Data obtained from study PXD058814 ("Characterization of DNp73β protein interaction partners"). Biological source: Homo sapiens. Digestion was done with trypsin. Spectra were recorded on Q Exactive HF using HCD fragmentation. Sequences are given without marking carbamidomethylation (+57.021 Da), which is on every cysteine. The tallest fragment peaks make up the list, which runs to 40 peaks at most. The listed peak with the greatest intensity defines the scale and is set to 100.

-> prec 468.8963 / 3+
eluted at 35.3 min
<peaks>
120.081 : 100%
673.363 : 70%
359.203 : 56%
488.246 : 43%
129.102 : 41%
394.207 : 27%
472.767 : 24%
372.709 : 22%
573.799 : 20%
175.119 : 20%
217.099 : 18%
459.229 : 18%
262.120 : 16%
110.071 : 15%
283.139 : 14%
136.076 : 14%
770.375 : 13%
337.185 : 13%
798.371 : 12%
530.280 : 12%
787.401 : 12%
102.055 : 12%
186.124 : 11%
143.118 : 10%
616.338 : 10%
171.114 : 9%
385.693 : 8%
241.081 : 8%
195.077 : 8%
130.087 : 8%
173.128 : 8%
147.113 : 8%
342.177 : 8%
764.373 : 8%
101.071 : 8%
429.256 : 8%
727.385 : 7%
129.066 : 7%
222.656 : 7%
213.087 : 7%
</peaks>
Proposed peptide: EESDSLGQDLRR 0.99
Calculated monoisotopic mass: 1403.6641 Da; Error: +2.1 ppm; Bond coverage: 7 of 11; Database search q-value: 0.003; Taxon: Homo sapiens
Identified fragments:
<peaks>
120.081 : 100% unknown
673.363 : 70% unknown
359.203 : 56% unknown
488.246 : 43% unknown
129.102 : 41% unknown
394.207 : 27% unknown
472.767 : 24% y8²⁺
372.709 : 22% y6²⁺
573.799 : 20% y10²⁺
175.119 : 20% y1
217.099 : 18% unknown
459.229 : 18% unknown
262.120 : 16% unknown
110.071 : 15% unknown
283.139 : 14% unknown
136.076 : 14% unknown
770.375 : 13% unknown
337.185 : 13% unknown
798.371 : 12% unknown
530.280 : 12% y9²⁺
787.401 : 12% unknown
102.055 : 12% a1
186.124 : 11% unknown
143.118 : 10% unknown
616.338 : 10% unknown
171.114 : 9% unknown
385.693 : 8% unknown
241.081 : 8% b2-H2O
195.077 : 8% unknown
130.087 : 8% unknown
173.128 : 8% unknown
147.113 : 8% unknown
342.177 : 8% unknown
764.373 : 8% unknown
101.071 : 8% imm. Q
429.256 : 8% y7²⁺
727.385 : 7% y6-NH3
129.066 : 7% unknown
222.656 : 7% y3²⁺
213.087 : 7% unknown
</peaks>